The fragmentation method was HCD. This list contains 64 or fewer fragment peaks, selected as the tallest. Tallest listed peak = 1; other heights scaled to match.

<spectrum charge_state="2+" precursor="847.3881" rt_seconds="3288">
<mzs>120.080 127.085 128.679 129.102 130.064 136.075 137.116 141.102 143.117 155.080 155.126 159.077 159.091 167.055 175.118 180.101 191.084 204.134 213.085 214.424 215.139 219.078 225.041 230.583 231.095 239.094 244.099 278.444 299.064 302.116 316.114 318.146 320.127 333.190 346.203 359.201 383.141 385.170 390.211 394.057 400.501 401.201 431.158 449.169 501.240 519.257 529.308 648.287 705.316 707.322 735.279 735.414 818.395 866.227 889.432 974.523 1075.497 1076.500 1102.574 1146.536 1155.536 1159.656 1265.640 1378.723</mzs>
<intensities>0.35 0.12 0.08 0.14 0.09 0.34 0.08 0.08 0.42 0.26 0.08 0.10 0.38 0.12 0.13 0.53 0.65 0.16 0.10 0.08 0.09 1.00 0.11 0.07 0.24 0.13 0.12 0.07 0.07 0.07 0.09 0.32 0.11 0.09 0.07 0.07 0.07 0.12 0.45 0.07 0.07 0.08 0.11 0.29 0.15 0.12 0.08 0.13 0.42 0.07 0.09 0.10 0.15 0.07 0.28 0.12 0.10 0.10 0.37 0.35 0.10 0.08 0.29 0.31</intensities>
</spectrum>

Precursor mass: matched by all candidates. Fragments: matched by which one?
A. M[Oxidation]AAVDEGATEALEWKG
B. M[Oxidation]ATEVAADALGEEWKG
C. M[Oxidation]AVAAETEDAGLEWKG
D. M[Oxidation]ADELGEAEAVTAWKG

It is B, M[Oxidation]ATEVAADALGEEWKG.

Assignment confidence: 99%
Fragment assignments:
155.080  b2-CH4SO
159.091  imm W
191.084  a2
204.134  y2
213.085  TE-H2O internal
219.078  b2
231.095  TE internal
302.116  b3-H2O
316.114  GEE internal
320.127  b3
385.170  b4-CH4SO
390.211  y3
401.201  ATEV internal
431.158  b4-H2O
449.169  b4
501.240  y4-H2O
519.257  y4
648.287  y5
705.316  y6
818.395  y7
889.432  y8
1075.497  y10
1076.500  y10 isotope
1146.536  y11